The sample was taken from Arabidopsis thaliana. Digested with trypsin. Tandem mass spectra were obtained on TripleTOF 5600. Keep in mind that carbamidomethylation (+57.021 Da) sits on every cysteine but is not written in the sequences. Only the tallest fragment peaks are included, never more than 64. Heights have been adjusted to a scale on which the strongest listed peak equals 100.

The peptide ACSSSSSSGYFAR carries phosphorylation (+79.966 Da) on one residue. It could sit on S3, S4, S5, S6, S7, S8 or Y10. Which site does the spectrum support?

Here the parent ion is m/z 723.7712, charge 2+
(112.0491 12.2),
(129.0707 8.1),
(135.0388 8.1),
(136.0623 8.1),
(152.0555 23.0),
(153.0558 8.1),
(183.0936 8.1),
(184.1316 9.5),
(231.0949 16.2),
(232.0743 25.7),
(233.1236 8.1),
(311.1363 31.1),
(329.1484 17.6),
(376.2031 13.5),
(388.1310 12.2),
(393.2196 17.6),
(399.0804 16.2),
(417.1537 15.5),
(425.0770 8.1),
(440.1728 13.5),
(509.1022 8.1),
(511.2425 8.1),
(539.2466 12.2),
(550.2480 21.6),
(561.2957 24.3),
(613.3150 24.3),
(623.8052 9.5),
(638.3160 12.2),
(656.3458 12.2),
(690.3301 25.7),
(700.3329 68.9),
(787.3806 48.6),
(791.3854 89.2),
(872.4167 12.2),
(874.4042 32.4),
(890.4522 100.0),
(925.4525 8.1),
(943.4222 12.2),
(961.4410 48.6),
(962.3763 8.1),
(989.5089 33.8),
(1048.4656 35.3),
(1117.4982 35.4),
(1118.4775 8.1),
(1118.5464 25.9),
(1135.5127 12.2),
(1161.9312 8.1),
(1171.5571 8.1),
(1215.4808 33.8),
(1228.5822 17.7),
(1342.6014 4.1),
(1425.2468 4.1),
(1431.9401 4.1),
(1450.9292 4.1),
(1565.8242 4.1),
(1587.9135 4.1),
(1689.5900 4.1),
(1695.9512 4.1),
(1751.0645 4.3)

ACS[Phospho]SSSSSGYFAR, with S3 as the site. A fit to b3 at 399.0804 and y10 at 1048.4656 is obtained with S3 and not with S4. For b3 at 399.0804, y9 at 961.4410 and y10 at 1048.4656, S3 gives a match and placement on S5 gives none. The assignment to S3 agrees with y8 at 874.4042, y9 at 961.4410 and y10 at 1048.4656, while the assignment to S6 does not.

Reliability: good
Annotated peaks:
700.3329  y6
787.3806  y7
961.4410  y9
1117.4982  y11-H3PO4
1048.4656  y10
1215.4808  y11
874.4042  y8
232.0743  b2
613.3150  y5
393.2196  y3
399.0804  b3
376.2031  y3-NH3
388.1310  b4-H3PO4
943.4222  y9-H2O